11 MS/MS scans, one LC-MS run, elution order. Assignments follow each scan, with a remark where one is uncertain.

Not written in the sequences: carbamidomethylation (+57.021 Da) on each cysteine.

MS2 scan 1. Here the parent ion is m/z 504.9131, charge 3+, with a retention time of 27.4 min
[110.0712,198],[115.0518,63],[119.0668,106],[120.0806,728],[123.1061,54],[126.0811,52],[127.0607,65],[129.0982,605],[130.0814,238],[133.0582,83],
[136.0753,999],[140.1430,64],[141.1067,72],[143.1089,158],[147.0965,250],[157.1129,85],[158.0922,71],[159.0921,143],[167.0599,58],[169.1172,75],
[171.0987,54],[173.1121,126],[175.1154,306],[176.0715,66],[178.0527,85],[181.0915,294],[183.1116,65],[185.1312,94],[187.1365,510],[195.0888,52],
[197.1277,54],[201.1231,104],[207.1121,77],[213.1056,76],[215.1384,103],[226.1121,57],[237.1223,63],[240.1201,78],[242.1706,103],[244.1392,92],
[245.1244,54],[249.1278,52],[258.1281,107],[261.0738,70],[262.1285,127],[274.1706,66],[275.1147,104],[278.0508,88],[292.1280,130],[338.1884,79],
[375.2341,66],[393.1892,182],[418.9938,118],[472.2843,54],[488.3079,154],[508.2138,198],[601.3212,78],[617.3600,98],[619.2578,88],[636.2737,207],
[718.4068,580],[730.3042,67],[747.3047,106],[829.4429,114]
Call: TLKEEFQQDMSR with an M+1 precursor
Est. probability: 0.99
Molecular formula: C63H102N18O23S
Bonds covered: 6 of 11
Ions assigned: 393.19 y3 | 508.21 y4 | 636.27 y5 | 215.14 b2 | 472.28 b4 | 601.32 b5 | 158.09 y1-NH3 | 244.14 y2-H2O | 245.12 y2-NH3 | 619.26 y5-NH3 | 747.30 y6-NH3 | 197.13 b2-H2O | 120.08 Imm-F

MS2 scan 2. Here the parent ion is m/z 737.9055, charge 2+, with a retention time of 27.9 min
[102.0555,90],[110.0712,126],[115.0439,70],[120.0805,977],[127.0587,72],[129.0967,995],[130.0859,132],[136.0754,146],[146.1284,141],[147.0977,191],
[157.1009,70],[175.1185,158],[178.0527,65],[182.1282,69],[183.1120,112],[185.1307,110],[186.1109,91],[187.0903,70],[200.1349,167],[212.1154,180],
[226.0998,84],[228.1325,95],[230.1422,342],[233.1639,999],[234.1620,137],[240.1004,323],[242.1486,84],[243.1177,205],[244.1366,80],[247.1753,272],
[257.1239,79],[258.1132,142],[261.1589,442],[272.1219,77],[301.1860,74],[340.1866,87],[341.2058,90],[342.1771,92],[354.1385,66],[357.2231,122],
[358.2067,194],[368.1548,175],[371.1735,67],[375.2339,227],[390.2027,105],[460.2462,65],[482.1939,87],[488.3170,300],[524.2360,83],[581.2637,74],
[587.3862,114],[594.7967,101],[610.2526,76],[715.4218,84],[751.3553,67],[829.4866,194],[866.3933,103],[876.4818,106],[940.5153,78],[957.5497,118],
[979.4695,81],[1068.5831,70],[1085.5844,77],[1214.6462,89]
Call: FLEQQNKALAAEL
Est. probability: 0.65
Competing matches: none of these (prob. 0.35)
Ions assigned: 715.42 y7 | 829.49 y8 | 957.55 y9 | 1085.58 y10 | 261.16 b2 | 390.20 b3 | 1214.65 b11 | 940.52 y9-NH3 | 1068.58 y10-NH3 | 233.16 a2 | 272.12 internal-AAE | 102.06 Imm-E | 120.08 Imm-F

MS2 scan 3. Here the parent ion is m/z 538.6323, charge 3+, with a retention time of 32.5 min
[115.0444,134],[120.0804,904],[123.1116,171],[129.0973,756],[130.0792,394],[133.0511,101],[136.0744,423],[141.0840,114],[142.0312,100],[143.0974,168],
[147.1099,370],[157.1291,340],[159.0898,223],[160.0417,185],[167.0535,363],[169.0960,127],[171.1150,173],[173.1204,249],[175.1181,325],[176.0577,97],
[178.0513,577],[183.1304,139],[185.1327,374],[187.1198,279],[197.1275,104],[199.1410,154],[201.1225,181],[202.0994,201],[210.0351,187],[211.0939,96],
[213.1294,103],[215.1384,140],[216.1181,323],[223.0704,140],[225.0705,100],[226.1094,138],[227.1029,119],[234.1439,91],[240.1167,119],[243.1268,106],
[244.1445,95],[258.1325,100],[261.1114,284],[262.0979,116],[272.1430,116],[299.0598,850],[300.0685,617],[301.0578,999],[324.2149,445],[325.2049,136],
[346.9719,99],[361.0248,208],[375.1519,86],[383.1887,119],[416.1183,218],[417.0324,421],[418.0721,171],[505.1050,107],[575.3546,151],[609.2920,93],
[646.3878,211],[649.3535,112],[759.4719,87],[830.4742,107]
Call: unidentified

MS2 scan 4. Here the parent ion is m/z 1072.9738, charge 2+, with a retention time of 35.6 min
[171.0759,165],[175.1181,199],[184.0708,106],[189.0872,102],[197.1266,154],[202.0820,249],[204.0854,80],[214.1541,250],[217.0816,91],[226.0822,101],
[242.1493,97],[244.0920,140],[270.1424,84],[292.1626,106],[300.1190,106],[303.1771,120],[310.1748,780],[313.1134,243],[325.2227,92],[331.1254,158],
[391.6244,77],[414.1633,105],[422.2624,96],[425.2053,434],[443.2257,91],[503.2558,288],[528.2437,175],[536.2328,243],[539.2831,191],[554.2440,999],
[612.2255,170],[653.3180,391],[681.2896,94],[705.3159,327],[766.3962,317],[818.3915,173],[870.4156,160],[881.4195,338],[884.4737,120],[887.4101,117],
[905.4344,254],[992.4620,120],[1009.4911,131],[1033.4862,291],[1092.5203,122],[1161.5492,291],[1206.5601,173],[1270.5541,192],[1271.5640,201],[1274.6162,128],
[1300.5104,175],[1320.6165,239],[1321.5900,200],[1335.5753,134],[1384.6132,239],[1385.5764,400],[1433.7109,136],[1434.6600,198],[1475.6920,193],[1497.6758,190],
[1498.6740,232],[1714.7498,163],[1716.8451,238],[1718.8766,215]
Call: TSQNSELN(deam)NM(ox)QDLVEDYK
Est. probability: 0.75
Competing matches: TSQNSELNN(deam)M(ox)QDLVEDYK (prob. 0.15)
Localization is not certain.
Ions assigned (top candidate): 310.17 y2 | 425.21 y3 | 554.24 y4 | 653.32 y5 | 766.40 y6 | 881.42 y7 | 1009.49 y8 | 1270.55 y10 | 1385.58 y11 | 1498.67 y12 | 1714.75 y14 | 189.09 b2 | 292.16 y2-H2O | 536.23 y4-H2O | 992.46 y8-NH3 | 1092.52 y9-CH4SO | 1206.56 y10-CH4SO | 1321.59 y11-CH4SO | 171.08 b2-H2O | 300.12 b3-NH3 | 414.16 b4-NH3 | 313.11 internal-NSE-H2O | 331.13 internal-NSE | 1271.56 y10 isotope

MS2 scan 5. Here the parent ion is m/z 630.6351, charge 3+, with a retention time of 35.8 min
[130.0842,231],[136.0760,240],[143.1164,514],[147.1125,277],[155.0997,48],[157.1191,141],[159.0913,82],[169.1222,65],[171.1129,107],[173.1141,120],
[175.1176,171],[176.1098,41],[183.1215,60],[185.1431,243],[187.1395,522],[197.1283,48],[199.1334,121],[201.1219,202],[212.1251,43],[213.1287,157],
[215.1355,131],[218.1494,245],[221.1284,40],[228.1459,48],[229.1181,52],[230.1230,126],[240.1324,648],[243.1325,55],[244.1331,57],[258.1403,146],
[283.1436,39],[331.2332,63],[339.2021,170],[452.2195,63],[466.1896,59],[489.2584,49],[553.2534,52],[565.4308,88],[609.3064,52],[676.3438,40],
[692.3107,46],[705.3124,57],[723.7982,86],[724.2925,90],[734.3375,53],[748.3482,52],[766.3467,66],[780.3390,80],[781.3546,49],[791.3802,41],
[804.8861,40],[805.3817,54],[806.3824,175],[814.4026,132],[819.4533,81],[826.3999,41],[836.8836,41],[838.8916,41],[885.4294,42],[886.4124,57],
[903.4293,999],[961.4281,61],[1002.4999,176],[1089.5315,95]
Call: TLNDM(ox)RQEYEQLIAK and a sodium ion in place of a proton (+21.982 Da), position not fixed by the fragments
Est. probability: 0.90
Ions assigned: 147.11 y1 | 218.15 y2 | 331.23 y3 | 215.14 b2 | 466.19 b4 | 723.80 b11 2+ | 780.34 b12 2+ | 836.88 b13 2+ | 130.08 y1-NH3 | 201.12 y2-NH3 | 886.41 y14-NH3 2+ | 197.13 b2-H2O | 609.31 prec-CH4SO 3+ | 136.08 Imm-Y

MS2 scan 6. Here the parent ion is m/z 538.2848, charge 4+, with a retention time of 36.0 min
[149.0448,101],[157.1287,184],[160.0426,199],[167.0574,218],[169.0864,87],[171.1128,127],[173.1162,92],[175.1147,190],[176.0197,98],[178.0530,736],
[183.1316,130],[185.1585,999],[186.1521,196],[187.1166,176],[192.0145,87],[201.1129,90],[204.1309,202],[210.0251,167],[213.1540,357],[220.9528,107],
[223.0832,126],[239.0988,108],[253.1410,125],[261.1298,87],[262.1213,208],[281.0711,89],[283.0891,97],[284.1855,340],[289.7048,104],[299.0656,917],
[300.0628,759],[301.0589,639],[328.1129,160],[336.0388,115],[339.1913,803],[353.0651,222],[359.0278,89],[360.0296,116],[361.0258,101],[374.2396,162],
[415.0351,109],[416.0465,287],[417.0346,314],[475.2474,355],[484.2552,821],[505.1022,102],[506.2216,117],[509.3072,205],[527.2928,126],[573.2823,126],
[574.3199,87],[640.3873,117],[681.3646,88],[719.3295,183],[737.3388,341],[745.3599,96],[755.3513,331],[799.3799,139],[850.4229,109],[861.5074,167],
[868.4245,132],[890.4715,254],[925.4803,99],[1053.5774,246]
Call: unassigned

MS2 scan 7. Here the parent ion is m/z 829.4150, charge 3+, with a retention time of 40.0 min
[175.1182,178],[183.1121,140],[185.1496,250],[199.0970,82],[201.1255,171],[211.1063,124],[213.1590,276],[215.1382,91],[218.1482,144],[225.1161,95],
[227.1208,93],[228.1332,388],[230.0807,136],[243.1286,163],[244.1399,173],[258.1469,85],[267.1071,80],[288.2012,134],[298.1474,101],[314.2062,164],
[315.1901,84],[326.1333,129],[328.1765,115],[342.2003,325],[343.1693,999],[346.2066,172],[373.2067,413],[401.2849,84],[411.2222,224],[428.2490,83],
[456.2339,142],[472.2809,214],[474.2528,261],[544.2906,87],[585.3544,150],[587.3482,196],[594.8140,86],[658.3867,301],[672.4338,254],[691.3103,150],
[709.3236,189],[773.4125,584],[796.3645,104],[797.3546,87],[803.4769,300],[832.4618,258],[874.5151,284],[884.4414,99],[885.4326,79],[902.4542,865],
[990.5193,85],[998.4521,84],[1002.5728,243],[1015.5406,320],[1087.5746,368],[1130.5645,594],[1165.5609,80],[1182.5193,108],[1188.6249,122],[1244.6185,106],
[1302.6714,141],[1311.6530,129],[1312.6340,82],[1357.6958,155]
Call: HEQQSVSGGSGQN(deam)GQQAMSLAILR with an M+2 precursor
Est. probability: 0.50
Competing matches: HEQQSVSGGSGQNGQ(deam)QAMSLAILR with an M+2 precursor (prob. 0.30); HEQQSVSGGSGQNGQQAMSLAILR with an M+3 precursor (prob. 0.10)
A deamidated peptide is hard to tell from a heavier isotope of the unmodified one.
Ions assigned (top candidate): 175.12 y1 | 288.20 y2 | 401.28 y3 | 672.43 y6 | 803.48 y7 | 874.52 y8 | 1002.57 y9 | 1302.67 y12 | 267.11 b2 | 709.32 b6 | 1182.52 b12 | 1165.56 y23-NH3 2+ | 691.31 b6-H2O

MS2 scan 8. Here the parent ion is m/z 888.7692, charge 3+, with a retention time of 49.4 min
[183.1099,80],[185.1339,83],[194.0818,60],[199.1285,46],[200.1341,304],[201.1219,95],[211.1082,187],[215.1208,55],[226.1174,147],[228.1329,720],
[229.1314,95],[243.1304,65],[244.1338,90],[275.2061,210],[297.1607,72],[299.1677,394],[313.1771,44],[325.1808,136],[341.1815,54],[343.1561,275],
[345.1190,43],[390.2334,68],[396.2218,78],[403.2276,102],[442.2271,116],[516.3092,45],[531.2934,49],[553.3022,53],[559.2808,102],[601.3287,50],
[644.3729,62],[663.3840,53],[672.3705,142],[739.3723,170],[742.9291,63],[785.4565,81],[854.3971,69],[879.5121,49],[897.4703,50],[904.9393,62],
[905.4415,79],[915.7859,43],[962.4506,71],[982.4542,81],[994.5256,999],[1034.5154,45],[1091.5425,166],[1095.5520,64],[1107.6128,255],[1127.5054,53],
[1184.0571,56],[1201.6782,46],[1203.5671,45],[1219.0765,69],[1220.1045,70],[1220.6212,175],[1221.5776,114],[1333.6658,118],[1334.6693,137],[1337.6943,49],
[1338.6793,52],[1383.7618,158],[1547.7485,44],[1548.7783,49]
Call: VQALEEAN(deam)NDLENKIQDWYDKK
Est. probability: 0.65
Competing matches: VQALEEANNDLEN(deam)KIQDWYDKK (prob. 0.15); VQALEEANN(deam)DLENKIQDWYDKK (prob. 0.15); VQALEEANNDLENKIQDWYDKK with an M+1 precursor (prob. 0.05)
Ions assigned (top candidate): 275.21 y2 | 390.23 y3 | 553.30 y4 | 739.37 y5 | 854.40 y6 | 982.45 y7 | 1095.55 y8 | 1337.69 y10 | 904.94 y14 2+ | 962.45 y15 2+ | 1219.08 y20 2+ | 228.13 b2 | 299.17 b3 | 211.11 b2-NH3 | 442.23 internal-QALE | 905.44 y14 2+ isotope

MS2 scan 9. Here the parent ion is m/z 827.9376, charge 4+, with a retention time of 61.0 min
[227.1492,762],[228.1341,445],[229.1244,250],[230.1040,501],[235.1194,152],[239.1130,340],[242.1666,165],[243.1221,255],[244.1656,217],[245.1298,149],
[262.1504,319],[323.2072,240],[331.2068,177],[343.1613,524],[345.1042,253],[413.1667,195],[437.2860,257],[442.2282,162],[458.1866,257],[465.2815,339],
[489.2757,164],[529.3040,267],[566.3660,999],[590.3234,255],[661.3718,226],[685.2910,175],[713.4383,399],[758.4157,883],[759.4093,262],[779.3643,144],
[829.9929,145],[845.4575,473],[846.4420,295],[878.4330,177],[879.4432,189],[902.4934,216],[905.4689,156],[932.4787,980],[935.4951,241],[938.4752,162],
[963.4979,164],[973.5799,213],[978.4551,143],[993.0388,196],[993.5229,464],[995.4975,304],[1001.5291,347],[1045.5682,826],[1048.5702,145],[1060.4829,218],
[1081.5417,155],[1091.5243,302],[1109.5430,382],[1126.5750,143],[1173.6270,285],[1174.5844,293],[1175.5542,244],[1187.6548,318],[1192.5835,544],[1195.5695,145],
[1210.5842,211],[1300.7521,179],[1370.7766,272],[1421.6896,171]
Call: IITHPNFN(-nh3)GNTLDNDIM(ox)LIKLSSPATLNSR
Est. probability: 0.10
Competing matches: IITHPN(-nh3)FNGNTLDNDIM(ox)LIKLSSPATLNSR (prob. 0.10); IITHPNFNGN(-nh3)TLDNDIM(ox)LIKLSSPATLNSR (prob. 0.10); none of these (prob. 0.70)
Localization is not certain.
Ions assigned (top candidate): 262.15 y2 | 489.28 y4 | 590.32 y5 | 661.37 y6 | 758.42 y7 | 845.46 y8 | 932.48 y9 | 1045.57 y10 | 878.43 y24 3+ | 465.28 b4 | 1091.52 b10 | 1192.58 b11 | 993.52 y18-H2O 2+ | 1174.58 b11-H2O | 1175.55 b11-NH3 | 437.29 a4 | 343.16 internal-LDN | 345.10 internal-DND | 458.19 internal-LDND

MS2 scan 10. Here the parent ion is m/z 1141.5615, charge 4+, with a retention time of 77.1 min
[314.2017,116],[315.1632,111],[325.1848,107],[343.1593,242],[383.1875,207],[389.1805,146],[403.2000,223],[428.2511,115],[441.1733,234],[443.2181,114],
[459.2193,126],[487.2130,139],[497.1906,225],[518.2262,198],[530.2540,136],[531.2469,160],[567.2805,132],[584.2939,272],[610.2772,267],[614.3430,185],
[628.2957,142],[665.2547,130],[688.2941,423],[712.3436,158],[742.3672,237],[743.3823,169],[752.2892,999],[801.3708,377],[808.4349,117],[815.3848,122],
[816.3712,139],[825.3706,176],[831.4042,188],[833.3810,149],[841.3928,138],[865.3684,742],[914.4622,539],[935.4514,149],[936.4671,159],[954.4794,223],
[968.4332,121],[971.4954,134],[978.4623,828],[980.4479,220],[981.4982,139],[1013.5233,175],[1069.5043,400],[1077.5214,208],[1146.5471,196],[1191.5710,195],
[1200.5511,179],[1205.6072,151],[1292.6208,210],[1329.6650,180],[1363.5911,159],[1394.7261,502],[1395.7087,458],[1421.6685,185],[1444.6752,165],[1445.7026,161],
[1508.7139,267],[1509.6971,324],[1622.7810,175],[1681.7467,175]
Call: VDTLYGEINFLKYLFDTELSQIQTHVSDTNVILSM(ox)DNNR with an M+1 precursor
Est. probability: 0.45
Competing matches: VDTLYGEIN(deam)FLKYLFDTELSQIQTHVSDTNVILSM(ox)DNNR (prob. 0.35); VDTLYGEINFLKYLFDTELSQ(deam)IQTHVSDTNVILSM(ox)DNNR (prob. 0.10)
A deamidated peptide is hard to tell from a heavier isotope of the unmodified one.
Ions assigned (top candidate): 403.20 y3 | 518.23 y4 | 665.25 y5 | 752.29 y6 | 865.37 y7 | 978.46 y8 | 1077.52 y9 | 1191.57 y10 | 1292.62 y11 | 980.45 y17 2+ | 688.29 y6-CH4SO | 801.37 y7-CH4SO | 914.46 y8-CH4SO | 1013.52 y9-CH4SO | 530.25 y9-H2O 2+ | 314.20 internal-ILS | 315.16 internal-TNV

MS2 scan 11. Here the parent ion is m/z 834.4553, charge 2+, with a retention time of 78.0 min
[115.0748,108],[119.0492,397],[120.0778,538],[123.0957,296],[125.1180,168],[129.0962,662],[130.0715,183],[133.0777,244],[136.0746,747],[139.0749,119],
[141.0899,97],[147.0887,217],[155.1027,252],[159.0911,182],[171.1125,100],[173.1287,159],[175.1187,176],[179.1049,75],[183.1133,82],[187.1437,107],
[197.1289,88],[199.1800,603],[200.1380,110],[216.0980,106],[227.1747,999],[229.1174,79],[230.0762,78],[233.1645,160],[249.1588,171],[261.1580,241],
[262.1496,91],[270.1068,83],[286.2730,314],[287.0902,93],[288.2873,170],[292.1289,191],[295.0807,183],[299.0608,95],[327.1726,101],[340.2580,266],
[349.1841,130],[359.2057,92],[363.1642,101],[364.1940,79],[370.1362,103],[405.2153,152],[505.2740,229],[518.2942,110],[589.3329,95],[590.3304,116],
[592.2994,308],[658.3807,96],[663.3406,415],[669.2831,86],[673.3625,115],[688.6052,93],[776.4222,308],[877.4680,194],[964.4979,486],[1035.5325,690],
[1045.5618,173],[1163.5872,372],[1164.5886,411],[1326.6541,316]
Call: LLIYSTSNLASGVSSR
Est. probability: 0.75
Competing matches: none of these (prob. 0.25)
Ions assigned: 175.12 y1 | 262.15 y2 | 349.18 y3 | 505.27 y5 | 592.30 y6 | 663.34 y7 | 776.42 y8 | 227.17 b2 | 340.26 b3 | 199.18 a2 | 216.10 internal-ASG | 136.07 Imm-Y

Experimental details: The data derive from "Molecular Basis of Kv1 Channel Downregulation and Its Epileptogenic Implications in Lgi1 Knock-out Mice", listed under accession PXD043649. The sample originates from Mus musculus. Protein digestion was performed with trypsin. Acquired on Q Exactive.